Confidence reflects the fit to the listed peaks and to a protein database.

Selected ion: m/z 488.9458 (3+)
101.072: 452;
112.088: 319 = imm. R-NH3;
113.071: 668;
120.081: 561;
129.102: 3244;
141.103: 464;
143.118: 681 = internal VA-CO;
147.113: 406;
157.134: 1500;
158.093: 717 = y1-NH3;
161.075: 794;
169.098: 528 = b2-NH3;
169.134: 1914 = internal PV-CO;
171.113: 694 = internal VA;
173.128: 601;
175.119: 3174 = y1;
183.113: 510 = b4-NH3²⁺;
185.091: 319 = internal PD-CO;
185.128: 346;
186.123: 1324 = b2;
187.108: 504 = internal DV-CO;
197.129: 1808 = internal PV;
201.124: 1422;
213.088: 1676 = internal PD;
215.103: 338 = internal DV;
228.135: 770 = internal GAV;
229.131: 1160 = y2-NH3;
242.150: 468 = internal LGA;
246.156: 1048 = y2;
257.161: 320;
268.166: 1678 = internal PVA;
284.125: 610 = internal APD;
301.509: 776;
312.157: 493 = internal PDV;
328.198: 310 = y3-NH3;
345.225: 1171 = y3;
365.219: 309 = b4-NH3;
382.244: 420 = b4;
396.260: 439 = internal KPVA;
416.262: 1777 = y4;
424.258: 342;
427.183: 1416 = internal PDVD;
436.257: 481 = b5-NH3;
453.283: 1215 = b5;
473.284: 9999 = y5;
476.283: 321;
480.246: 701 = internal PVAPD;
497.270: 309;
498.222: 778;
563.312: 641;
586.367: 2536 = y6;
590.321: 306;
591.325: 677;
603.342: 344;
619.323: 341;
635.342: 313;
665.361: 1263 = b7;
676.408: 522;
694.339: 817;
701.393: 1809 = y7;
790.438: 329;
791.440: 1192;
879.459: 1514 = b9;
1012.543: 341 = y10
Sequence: GKPVAPDVDLGAVAR (prob. 98%)
PTMs: none
Intensity explained: 71%
Backbone bonds with an ion: 11 of 14
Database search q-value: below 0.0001
Protein: ATP-dependent zinc metalloprotease FtsH (ftsH, A0ABY6I9C2)
Residues: 356-370
Measured neutral mass: 1463.816 Da

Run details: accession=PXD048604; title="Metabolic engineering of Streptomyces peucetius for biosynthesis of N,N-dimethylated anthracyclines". Derived from Streptomyces peucetius subsp. caesius. Biomass lysed in SDS buffer, chloroform-methanol precipitation, RapiGest, DTT/iodoacetamide, trypsin digestion, StageTip C18 desalting; nanoLC (HSS T3 C18) on Q Exactive HF, positive DDA, MaxQuant LFQ. Digestion enzyme: trypsin. Tandem mass spectra were obtained on Q Exactive HF by means of HCD fragmentation.